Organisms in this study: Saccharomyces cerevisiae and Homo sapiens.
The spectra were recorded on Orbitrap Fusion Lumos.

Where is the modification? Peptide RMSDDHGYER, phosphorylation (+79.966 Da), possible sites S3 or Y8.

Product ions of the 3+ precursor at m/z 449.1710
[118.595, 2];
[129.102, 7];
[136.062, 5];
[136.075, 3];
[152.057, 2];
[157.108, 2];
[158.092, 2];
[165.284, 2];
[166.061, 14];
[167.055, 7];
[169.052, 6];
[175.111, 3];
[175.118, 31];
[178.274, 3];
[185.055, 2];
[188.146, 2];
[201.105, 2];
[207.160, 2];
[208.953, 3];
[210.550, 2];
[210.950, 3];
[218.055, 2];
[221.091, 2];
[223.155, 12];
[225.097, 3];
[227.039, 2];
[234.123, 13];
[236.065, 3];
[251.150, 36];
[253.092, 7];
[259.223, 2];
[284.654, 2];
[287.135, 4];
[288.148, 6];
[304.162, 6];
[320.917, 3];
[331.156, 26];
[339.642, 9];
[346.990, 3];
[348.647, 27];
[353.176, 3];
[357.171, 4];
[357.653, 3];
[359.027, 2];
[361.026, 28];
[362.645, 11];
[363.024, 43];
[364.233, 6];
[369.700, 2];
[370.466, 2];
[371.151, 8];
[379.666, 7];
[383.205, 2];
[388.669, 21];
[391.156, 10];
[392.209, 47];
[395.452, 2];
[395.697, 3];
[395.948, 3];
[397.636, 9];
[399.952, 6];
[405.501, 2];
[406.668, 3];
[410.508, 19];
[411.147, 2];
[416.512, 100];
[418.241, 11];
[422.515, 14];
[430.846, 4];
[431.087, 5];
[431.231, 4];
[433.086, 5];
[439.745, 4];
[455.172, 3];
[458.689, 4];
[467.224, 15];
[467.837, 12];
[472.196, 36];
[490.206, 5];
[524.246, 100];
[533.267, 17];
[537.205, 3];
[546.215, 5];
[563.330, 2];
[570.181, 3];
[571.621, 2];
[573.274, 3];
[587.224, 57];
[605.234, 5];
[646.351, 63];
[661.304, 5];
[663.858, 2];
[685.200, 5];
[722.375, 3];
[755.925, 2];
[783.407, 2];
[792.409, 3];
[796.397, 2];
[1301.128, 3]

Take y5^2 at 331.156, y6^2 at 388.669 and y4 at 524.246: this evidence fits S3 and not Y8. Position of the modification: S3. Written out: RMS[Phospho]DDHGYER.

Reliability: confident
Annotated peaks: y1 (175.118); y2 (304.162); y3 (467.224); y4 (524.246); y5 (661.304); y5^2 (331.156); y6^2 (388.669); b2 (288.148); b5 (685.200); y1-H2O (157.108); y1-NH3 (158.092); y2-NH3 (287.135); y6-H2O^2 (379.666); y9-H3PO4^2 (546.215); b3-H3PO4 (357.171); b4-H3PO4 (472.196); b5-H3PO4 (587.224); b6-H3PO4^2 (362.645); b7-H3PO4^2 (391.156); b9-H3PO4^2 (537.205); precursor-H3PO4^3 (416.512); internal GY (221.091); internal DH-CO (225.097); internal DH (253.092); Imm-Y (136.075)